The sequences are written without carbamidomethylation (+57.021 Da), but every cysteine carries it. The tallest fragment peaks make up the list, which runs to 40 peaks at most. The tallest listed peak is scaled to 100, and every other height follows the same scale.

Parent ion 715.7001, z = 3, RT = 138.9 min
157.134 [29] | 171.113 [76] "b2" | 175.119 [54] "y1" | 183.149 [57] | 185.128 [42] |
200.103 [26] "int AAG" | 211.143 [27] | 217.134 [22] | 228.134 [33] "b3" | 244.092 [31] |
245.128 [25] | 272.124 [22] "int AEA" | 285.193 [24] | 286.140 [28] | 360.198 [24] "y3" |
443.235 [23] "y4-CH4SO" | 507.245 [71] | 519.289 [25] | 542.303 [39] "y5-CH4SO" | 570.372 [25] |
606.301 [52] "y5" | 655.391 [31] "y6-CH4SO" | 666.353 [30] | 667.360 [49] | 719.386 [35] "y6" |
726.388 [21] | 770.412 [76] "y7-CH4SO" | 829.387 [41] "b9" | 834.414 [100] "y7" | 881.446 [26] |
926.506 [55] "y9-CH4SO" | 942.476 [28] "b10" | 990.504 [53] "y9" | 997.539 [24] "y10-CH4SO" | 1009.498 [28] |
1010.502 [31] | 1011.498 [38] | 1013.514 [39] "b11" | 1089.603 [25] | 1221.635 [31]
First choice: GLGLGCAEALAAAGVDLVM[Oxidation]NAR
Confidence: very strong, 99%
PTMs: oxidation on M19
Chemical formula: C89H153N27O30S2
Precursor mass error: +3.1 ppm
Share of listed intensity explained: 55%
Bonds covered: 11 of 21
Protein match: Oxidoreductase, short chain dehydrogenase/reductase family (SPO2692, Q5LQ04)
Location: 18-39
Neutral mass: 2144.078 Da
Stretches of unproven order: G1-L2, L4-A9, G14-V15, V18-M19, N20-A21

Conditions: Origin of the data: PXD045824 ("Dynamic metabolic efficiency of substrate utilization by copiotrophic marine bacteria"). Species in the dataset: Alteromonas macleodii and Ruegeria pomeroyi DSS-3. Conditions of this sample: strain: DSS-3; material: cells; medium: glucose + acetate. Enzyme: trypsin. The spectra were recorded on Orbitrap Fusion.